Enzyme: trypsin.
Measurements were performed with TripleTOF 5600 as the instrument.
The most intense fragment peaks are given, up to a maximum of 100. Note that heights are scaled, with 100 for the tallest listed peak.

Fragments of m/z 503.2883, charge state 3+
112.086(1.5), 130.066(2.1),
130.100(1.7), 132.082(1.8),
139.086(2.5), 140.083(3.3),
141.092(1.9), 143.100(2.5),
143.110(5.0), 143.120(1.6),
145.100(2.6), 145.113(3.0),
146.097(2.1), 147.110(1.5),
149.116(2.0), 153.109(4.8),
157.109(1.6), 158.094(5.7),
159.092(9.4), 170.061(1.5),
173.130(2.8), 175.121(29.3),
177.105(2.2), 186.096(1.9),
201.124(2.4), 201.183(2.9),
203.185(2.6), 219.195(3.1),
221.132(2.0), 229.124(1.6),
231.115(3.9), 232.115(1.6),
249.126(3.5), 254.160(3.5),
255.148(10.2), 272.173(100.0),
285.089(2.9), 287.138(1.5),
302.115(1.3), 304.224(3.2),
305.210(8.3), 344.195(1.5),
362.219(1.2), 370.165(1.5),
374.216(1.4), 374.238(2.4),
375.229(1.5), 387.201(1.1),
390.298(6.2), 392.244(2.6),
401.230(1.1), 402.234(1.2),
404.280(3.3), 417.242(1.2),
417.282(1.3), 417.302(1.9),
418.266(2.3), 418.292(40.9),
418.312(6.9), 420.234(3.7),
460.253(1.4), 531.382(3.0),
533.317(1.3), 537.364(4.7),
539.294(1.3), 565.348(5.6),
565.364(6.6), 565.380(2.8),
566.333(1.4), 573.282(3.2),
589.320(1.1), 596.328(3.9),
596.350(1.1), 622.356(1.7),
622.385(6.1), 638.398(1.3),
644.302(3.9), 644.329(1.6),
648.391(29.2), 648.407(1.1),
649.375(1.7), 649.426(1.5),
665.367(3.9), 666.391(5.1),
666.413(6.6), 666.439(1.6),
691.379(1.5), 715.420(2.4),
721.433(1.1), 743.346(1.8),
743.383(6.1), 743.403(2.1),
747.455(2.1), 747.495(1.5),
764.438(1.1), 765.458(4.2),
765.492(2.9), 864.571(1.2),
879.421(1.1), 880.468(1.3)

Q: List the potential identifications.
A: [iTRAQ8plex]-LFTVVAWDPR
Reliability: 99%

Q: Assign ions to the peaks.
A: 112.086 is imm(R-NH3), 157.109 is y1-H2O, 158.094 is y1-NH3, 159.092 is imm(W), 173.130 is internal TV-CO, 175.121 is y1, 201.124 is internal TV, 231.115 is internal FT-H2O, 249.126 is internal FT, 254.160 is y2-H2O, 255.148 is y2-NH3, 272.173 is y2, 287.138 is y4 2+, 302.115 is internal WD, 387.201 is y3, 390.298 is a1, 418.292 is b1, 537.364 is a2, 565.364 is b2, 573.282 is y4, 648.407 is b3-H2O, 666.413 is b3, 743.383 is y6, 765.492 is b4

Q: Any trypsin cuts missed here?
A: The peptide contains none.

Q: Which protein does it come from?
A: AB hydrolase-1 domain-containing protein (BPHL, A0ABI7ZMW6), residues 88 to 97.